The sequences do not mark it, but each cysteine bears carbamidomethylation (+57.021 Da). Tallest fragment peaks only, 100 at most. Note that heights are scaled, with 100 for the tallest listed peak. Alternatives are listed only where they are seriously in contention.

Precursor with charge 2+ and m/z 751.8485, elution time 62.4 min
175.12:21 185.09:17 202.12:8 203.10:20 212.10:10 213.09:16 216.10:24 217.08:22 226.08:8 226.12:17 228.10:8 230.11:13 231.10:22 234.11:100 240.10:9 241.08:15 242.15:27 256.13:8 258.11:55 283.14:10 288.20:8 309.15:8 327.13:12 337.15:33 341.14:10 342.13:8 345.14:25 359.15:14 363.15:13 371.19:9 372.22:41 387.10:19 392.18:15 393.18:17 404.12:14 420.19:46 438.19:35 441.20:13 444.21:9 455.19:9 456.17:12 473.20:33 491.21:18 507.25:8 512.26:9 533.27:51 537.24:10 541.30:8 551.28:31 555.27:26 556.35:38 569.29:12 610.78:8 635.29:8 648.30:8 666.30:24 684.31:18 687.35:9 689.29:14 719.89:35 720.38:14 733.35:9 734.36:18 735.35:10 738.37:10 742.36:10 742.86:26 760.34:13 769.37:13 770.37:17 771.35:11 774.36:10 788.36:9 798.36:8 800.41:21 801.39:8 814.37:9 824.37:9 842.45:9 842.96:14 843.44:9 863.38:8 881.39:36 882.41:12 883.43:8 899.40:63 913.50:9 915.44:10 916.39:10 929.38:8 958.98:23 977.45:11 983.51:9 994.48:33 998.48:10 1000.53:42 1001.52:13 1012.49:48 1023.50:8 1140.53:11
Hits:
#1 EPQTLDSQIQETN - highly likely
#2 EQPTLDSQIQETN - less likely
Modified residues: none
Calculated monoisotopic mass: 1501.6896 Da
Bonds covered: 7 of 12
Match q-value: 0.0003
From protein: Microtubule-associated protein (Map4, A0A8C2LVF8)
Organism: Cricetulus griseus
Observed mass: 1501.682 Da
Order taken from the database: E1-L5, T12-N13
Peak labels (best match): y2 234.11; y3 363.15; y4 491.21; b5 569.29; b6 684.31; b7 771.35; b8 899.40; b9 1012.49; b10 1140.53; y2-H2O 216.10; y2-NH3 217.08; y3-H2O 345.14; y4-H2O 473.20; y8-H2O 916.39; b3-H2O 337.15; b4-H2O 438.19; b5-H2O 551.28; b6-H2O 666.30; b8-H2O 881.39; b9-H2O 994.48; a5 541.30; prec-H2O++ 742.86; int QET-H2O 341.14; int QET 359.15; int IQE 371.19; int LDSQ 444.21; int PQTLD 555.27

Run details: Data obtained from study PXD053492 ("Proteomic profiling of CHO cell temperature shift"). Sample species: Cricetulus griseus. Conditions of this sample: strain: CHO-K1 (monoclonal antibody producing); material: cells; medium: SFM-II; treatment: temperature shift to 31 °C. Digest: trypsin. Spectra from Orbitrap Eclipse, fragmentation method HCD.